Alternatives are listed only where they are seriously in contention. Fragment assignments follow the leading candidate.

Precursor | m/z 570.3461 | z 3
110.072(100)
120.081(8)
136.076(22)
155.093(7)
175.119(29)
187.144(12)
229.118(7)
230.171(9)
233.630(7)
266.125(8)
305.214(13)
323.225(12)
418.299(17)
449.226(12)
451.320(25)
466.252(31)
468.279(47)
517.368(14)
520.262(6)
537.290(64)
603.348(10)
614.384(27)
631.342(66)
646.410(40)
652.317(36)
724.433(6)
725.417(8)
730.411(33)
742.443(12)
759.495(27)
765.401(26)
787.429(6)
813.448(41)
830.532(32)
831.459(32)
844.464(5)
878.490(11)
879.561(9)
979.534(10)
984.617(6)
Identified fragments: 110.07 -> immonium H; 646.41 -> b3; 830.53 -> b5; 759.50 -> b4; 614.38 -> y2; 451.32 -> y1; 136.08 -> immonium Y; 418.30 -> b1; 517.37 -> b2; 305.21 -> intact tag; 742.44 -> y3; 725.42 -> y3-NH3; 724.43 -> y3-H2O
Possible identities:
1. [TMTpro]-LVELAHQYK[TMTpro] - 0.99
Calculated monoisotopic mass: 1708.0169 Da | Share of listed intensity explained: 39% | Backbone bonds with an ion: 8 of 8 | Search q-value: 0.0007 | Protein's organism: Homo sapiens | Precursor neutral mass: 1708.016 Da | Residues whose order the peaks leave open: none

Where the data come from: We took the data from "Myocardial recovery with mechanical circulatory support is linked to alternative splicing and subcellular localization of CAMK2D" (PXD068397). organism=Homo sapiens. Enzymatic digestion was performed using trypsin. These spectra were measured on Q Exactive HF-X. Fragment m/z values are singly charged equivalents where a charge could be assigned, and as recorded otherwise.